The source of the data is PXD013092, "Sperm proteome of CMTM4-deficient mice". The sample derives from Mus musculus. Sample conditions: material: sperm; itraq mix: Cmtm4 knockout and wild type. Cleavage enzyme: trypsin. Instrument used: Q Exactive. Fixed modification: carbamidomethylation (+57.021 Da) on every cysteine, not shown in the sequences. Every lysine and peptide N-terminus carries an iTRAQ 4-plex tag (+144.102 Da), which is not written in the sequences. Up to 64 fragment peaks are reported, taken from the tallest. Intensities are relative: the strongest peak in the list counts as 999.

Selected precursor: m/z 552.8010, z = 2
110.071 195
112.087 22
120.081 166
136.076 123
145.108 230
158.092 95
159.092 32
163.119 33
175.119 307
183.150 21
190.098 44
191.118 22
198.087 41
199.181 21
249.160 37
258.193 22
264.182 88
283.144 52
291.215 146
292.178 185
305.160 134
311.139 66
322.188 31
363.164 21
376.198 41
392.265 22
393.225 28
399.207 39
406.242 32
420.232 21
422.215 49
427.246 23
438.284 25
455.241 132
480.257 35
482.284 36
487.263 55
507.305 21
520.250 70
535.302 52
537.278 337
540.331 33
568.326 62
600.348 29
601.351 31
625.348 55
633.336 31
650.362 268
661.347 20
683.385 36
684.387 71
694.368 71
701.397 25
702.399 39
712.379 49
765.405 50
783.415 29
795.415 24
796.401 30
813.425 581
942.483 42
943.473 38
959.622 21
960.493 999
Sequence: FYLSQFR
Estimated confidence: 55%
Competing matches: FLYSQFR (5%)
The order of two neighbouring residues is in doubt.
Observed mass: 1103.587 Da
Matched peaks, assuming the first: 175.119 y1 | 322.188 y2 | 537.278 y4 | 650.362 y5 | 813.425 y6 | 292.178 b1 | 455.241 b2 | 568.326 b3 | 783.415 b5 | 158.092 y1-NH3 | 305.160 y2-NH3 | 520.250 y4-NH3 | 633.336 y5-NH3 | 795.415 y6-H2O | 796.401 y6-NH3 | 765.405 b5-H2O | 264.182 a1 | 427.246 a2 | 540.331 a3 | 363.164 int SQF | 112.087 immonium R-NH3 | 120.081 immonium F | 136.076 immonium Y | 145.108 cleaved tag